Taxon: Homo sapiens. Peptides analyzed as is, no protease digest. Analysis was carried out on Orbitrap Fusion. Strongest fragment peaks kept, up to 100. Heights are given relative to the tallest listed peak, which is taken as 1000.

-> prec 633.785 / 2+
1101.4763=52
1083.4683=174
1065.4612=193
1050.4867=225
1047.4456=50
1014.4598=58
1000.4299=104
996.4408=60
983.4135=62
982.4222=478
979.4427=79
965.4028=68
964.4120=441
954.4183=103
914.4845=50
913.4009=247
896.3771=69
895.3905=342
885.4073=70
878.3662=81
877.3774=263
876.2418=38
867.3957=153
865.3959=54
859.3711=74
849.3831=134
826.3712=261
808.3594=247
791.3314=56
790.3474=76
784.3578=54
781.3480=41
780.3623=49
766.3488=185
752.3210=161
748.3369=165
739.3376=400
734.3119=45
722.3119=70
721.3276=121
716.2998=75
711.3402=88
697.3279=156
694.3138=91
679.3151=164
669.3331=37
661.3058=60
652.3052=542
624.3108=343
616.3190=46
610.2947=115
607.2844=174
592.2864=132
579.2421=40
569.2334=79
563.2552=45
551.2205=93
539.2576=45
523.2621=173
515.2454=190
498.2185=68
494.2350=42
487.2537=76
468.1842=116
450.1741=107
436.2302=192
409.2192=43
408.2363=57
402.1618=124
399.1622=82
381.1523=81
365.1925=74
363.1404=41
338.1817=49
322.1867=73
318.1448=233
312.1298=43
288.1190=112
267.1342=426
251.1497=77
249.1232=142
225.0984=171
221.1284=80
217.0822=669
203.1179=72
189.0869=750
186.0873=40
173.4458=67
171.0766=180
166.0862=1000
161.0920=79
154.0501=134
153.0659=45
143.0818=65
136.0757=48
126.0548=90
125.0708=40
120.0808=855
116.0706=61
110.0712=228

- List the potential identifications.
    SEANLHSSSSTF (99%)

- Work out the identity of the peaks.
  y1 +F = 166.0862 | y2 +T = 267.1342 | y7 = 752.3210 | y9 +NL = 979.4427 | y10 +A = 1050.4867 | b2 +SE = 217.0822 | b3 +A = 288.1190 | b4 +N = 402.1618 | b5 +L = 515.2454 | b6 +H = 652.3052 | b7 +S = 739.3376 | b8 +S = 826.3712 | b9 +S = 913.4009 | b10 +S = 1000.4299 | b11 +T = 1101.4763 | y2-18 = 249.1232 | y7-18 = 734.3119 | b5-17 = 498.2185 | b6-17^2 = 318.1448 | b7-18 = 721.3276 | b7-17 = 722.3119 | b8-18 = 808.3594 | b9-18 = 895.3905 | b9-17 = 896.3771 | b10-18 = 982.4222 | b10-17 = 983.4135 | b11-18 = 1083.4683 | a2 = 189.0869 | a5 = 487.2537 | a6 = 624.3108 | a7 = 711.3402 | a9 = 885.4073 | int AN = 186.0873 | int HS = 225.0984 | int LH = 251.1497 | int HSS = 312.1298 | int LHS = 338.1817 | int NLH = 365.1925 | int HSSS = 399.1622 | int ANLH = 436.2302 | H immonium = 110.0712 | F immonium = 120.0808

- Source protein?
  Ubiquitin-associated protein 2-like (UBAP2L, Q14157), residues 725 to 736.

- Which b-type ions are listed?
  b2, b3, b4, b5, b6, b7, b8, b9, b10 and b11.

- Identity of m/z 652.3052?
  m/z 652.3052 is assigned as b6, that is, the first 6 residues (SEANLH), charge 1+.